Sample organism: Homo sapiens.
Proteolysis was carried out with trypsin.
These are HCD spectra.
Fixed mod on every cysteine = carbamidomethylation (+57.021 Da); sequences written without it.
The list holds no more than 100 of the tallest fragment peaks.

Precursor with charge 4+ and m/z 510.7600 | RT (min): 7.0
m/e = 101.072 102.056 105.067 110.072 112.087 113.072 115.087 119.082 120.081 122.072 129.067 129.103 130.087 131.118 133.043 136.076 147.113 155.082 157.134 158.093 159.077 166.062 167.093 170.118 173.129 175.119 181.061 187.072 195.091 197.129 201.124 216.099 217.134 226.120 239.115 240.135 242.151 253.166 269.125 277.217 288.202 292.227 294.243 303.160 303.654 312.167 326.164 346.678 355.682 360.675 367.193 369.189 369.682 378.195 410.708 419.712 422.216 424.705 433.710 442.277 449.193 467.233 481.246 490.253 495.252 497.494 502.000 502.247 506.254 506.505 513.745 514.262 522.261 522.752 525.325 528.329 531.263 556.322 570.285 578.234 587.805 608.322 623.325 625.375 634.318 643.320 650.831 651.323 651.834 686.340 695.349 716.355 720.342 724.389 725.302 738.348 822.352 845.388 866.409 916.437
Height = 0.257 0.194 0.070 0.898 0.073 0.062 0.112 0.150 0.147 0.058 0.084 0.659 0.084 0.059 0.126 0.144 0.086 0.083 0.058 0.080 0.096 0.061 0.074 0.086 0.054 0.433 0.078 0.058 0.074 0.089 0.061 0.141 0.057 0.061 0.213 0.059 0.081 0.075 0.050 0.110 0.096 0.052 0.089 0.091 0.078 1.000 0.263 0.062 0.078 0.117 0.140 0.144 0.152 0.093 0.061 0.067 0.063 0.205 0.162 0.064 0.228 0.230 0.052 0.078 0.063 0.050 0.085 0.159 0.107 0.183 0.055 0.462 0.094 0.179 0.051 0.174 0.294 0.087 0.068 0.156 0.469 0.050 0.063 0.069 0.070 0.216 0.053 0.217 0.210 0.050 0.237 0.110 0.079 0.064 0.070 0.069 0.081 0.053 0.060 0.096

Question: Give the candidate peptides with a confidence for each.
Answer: LREDHSQLQAECERLR, 90%

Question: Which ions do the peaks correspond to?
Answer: immonium Q = 101.07 | immonium E = 102.06 | immonium H = 110.07 | immonium R-NH3 = 112.09 | immonium C(cam) = 133.04 | y1-NH3 = 158.09 | y1 = 175.12 | SQ internal = 216.10 | QL internal = 242.15 | b2-NH3 = 253.17 | y2 = 288.20 | b5++ = 326.16 | b6-H2O++ = 360.68 | y5++ = 367.19 | b6++ = 369.68 | b7-H2O++ = 424.71 | b7++ = 433.71 | y7++ = 467.23 | b8-H2O++ = 481.25 | b8++ = 490.25 | precursor-H2O++++ = 506.25 | precursor-NH3++++ = 506.51 | b4 = 514.26 | y8-H2O++ = 522.26 | y8-NH3++ = 522.75 | y8++ = 531.26 | y4-NH3 = 556.32 | y9++ = 587.81 | a5 = 623.33 | y10-NH3++ = 643.32 | b5 = 651.32 | y10++ = 651.83 | y11-H2O++ = 686.34 | y11++ = 695.35 | y5-NH3 = 716.36 | b6-H2O = 720.34 | b6 = 738.35 | y6-NH3 = 845.39 | b7 = 866.41 | y7-NH3 = 916.44

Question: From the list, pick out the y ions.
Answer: y1, y2, y5, y7, y8, y9, y10 and y11.

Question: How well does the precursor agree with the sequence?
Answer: The theoretical m/z is 510.7564, which gives an error of +7.0 ppm.

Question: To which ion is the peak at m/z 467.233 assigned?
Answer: The ion y7++ gives the peak at m/z 467.233; it corresponds to the last 7 residues (AECERLR), charge 2+.

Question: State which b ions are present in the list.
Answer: b4, b5, b6, b7 and b8.